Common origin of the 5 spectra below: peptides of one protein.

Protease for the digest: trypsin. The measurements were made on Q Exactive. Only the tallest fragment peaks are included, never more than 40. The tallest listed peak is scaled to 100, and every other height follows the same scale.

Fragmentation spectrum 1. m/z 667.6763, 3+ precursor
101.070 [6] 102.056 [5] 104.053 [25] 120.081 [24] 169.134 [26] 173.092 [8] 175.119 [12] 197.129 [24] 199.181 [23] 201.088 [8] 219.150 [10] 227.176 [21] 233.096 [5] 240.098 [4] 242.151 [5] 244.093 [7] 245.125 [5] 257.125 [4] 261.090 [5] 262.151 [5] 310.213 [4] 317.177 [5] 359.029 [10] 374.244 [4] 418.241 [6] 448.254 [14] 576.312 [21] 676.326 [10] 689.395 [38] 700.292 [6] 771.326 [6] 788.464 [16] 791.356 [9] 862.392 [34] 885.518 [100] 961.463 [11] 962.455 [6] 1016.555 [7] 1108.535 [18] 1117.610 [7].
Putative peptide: AENEQQALTMPVIQSVSR (prob. 99%)
Ion assignments:
- 175.119: y1
- 262.151: y2
- 448.254: y4
- 576.312: y5
- 689.395: y6
- 788.464: y7
- 885.518: y8
- 1016.555: y9
- 1117.610: y10
- 201.088: b2
- 700.292: b6
- 771.326: b7
- 245.125: y2-NH3
- 173.092: a2
- 169.134: internal-PV-CO
- 197.129: internal-PV
- 233.096: internal-TM
- 242.151: internal-IQ
- 244.093: internal-EN
- 257.125: internal-QQ
- 310.213: internal-PVI
- 101.070: immonium Q
- 102.056: immonium E
- 104.053: immonium M
Likely also present: LLFVADEEVGSR, charge 2, m/z 667.85; its peaks: b2 227.176, b3 374.244, y4 418.241, y6 676.326, y7 791.356, y8 862.392, y9 961.463, y10 1108.535

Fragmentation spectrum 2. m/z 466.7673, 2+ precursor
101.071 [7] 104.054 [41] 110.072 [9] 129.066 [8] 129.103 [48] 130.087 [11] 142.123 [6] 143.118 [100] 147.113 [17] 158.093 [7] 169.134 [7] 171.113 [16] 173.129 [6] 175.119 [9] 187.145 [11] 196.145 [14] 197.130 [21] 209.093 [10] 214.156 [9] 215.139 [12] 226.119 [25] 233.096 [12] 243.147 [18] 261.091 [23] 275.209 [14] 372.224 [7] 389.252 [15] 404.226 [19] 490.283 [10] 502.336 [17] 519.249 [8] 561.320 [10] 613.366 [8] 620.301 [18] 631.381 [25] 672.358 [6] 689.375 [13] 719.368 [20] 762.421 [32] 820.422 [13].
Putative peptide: GLMEINKK (prob. 99%)
Ion assignments:
- 147.113: y1
- 275.209: y2
- 389.252: y3
- 502.336: y4
- 631.381: y5
- 762.421: y6
- 171.113: b2
- 129.103: y1-H2O
- 130.087: y1-NH3
- 372.224: y3-NH3
- 613.366: y5-H2O
- 143.118: a2
- 233.096: internal-ME-CO
- 243.147: internal-NK
- 261.091: internal-ME
- 104.054: immonium M

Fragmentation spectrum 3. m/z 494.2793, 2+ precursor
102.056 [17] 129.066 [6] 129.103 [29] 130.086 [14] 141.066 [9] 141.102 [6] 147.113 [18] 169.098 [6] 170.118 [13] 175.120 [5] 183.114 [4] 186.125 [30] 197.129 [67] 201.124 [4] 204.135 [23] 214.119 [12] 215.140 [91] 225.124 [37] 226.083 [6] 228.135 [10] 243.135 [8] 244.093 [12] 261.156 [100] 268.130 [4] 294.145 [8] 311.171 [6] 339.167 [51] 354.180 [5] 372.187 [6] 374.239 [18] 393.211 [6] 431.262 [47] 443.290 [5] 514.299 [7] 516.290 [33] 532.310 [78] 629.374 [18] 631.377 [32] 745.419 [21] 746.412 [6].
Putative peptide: ELNVTGIGGK (prob. 99%)
Ion assignments:
- 147.113: y1
- 204.135: y2
- 261.156: y3
- 374.239: y4
- 431.262: y5
- 532.310: y6
- 631.377: y7
- 745.419: y8
- 243.135: b2
- 129.103: y1-H2O
- 130.086: y1-NH3
- 186.125: y2-H2O
- 514.299: y6-H2O
- 225.124: b2-H2O
- 339.167: b3-H2O
- 102.056: a1
- 215.140: a2
- 183.114: internal-VT-H2O
- 201.124: internal-VT
- 214.119: internal-NV
- 228.135: internal-LN
- 372.187: internal-NVTG

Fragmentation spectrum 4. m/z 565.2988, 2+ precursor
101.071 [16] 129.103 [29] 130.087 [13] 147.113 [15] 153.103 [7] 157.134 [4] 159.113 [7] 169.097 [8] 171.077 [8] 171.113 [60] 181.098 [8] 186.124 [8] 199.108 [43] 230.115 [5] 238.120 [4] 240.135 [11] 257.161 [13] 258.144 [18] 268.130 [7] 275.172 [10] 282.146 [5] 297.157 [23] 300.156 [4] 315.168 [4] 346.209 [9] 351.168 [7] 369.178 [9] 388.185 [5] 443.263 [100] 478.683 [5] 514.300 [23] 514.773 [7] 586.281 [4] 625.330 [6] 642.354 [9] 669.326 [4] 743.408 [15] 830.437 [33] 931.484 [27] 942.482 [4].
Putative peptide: TPTSTQAPAQK (prob. 99%)
Ion assignments:
- 147.113: y1
- 275.172: y2
- 346.209: y3
- 443.263: y4
- 514.300: y5
- 642.354: y6
- 743.408: y7
- 830.437: y8
- 931.484: y9
- 514.773: y10^2+
- 199.108: b2
- 300.156: b3
- 129.103: y1-H2O
- 130.087: y1-NH3
- 257.161: y2-H2O
- 258.144: y2-NH3
- 625.330: y6-NH3
- 181.098: b2-H2O
- 282.146: b3-H2O
- 369.178: b4-H2O
- 669.326: b7-H2O
- 171.113: a2
- 169.097: internal-AP
- 230.115: internal-TQ
- 240.135: internal-APA
- 297.157: internal-QAP
- 388.185: internal-STQA
- 586.281: internal-PTSTQA
- 101.071: immonium Q

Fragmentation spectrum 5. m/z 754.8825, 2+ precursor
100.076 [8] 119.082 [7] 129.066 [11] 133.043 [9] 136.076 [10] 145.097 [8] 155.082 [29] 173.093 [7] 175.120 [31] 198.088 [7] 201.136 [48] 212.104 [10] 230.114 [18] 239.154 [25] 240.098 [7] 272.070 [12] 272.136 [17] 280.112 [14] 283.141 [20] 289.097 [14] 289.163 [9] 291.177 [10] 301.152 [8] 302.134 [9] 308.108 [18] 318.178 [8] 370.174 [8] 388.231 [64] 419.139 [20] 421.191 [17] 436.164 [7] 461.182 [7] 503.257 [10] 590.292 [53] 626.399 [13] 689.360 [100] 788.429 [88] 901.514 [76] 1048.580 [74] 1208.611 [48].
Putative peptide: ATQC[Carbamidomethyl]FLVVSDVNR (prob. 99%)
Ion assignments:
- 175.120: y1
- 289.163: y2
- 388.231: y3
- 503.257: y4
- 590.292: y5
- 689.360: y6
- 788.429: y7
- 901.514: y8
- 1048.580: y9
- 1208.611: y10
- 173.093: b2
- 301.152: b3
- 461.182: b4
- 272.136: y2-NH3
- 155.082: b2-H2O
- 283.141: b3-H2O
- 145.097: a2
- 212.104: internal-TQ-H2O
- 230.114: internal-TQ
- 280.112: internal-C[Carbamidomethyl]F-CO
- 289.097: internal-QC[Carbamidomethyl]
- 302.134: internal-VSD
- 308.108: internal-C[Carbamidomethyl]F
- 421.191: internal-C[Carbamidomethyl]FL
- 436.164: internal-QC[Carbamidomethyl]F
- 133.043: immonium C(cam)

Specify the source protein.
Uncharacterized protein (HMPREF9195_00544, A0AA87NTT5, Treponema medium).

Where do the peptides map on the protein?
TPTSTQAPAQK (82-92), GLMEINKK (330-337), ELNVTGIGGK (375-384), AENEQQALTMPVIQSVSR (410-427), ATQCFLVVSDVNR (502-514).

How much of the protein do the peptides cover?
Residue count: 60 covered of 534 total (11%).